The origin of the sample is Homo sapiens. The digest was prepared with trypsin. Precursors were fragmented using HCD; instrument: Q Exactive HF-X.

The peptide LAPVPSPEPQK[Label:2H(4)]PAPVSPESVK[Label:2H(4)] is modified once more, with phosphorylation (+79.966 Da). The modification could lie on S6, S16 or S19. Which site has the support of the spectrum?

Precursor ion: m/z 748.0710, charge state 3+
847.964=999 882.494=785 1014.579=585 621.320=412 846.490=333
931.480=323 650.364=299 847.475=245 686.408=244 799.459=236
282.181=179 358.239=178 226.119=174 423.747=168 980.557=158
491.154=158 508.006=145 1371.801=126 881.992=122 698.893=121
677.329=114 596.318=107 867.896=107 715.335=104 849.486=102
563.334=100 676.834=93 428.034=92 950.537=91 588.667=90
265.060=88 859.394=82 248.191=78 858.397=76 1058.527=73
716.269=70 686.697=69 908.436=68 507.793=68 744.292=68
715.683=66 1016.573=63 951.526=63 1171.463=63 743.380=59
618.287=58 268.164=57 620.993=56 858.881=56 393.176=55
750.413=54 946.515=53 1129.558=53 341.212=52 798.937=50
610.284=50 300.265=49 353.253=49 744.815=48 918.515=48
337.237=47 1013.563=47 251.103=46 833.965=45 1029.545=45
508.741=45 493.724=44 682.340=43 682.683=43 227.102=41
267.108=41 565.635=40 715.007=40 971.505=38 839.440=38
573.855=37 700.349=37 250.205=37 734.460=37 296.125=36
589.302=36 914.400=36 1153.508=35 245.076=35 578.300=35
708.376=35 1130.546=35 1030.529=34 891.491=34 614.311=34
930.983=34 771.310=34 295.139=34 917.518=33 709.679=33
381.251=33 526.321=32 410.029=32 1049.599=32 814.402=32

Modification site S6, peptide LAPVPS[Phospho]PEPQK[Label:2H(4)]PAPVSPESVK[Label:2H(4)]. y13++ at 686.408, y8+ at 846.490 and y10+ at 1014.579 can be matched with the modification on S6, but not with it on S16. The signal assigned to y13++ at 686.408, y8+ at 846.490 and y10+ at 1014.579 is compatible with S6 and not with S19.

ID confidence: 99%
Fragment annotation: 250.205 = y2+; 337.237 = y3+; 563.334 = y5+; 650.364 = y6+; 846.490 = y8+; 423.747 = y8++; 917.518 = y9+; 1014.579 = y10+; 507.793 = y10++; 573.855 = y11++; 1371.801 = y13+; 686.408 = y13++; 799.459 = y15++; 931.480 = y17++; 1029.545 = y19++; 686.697 = y19+++; 282.181 = b3+; 381.251 = b4+; 833.965 = y16-H3PO4++; 882.494 = y17-H3PO4++; 980.557 = y19-H3PO4++; 353.253 = a4+; 268.164 = APV internal; 358.239 = PQK[Label:2H(4)] internal; 491.154 = PS[Phospho]PE internal; 716.269 = PS[Phospho]PEPQ internal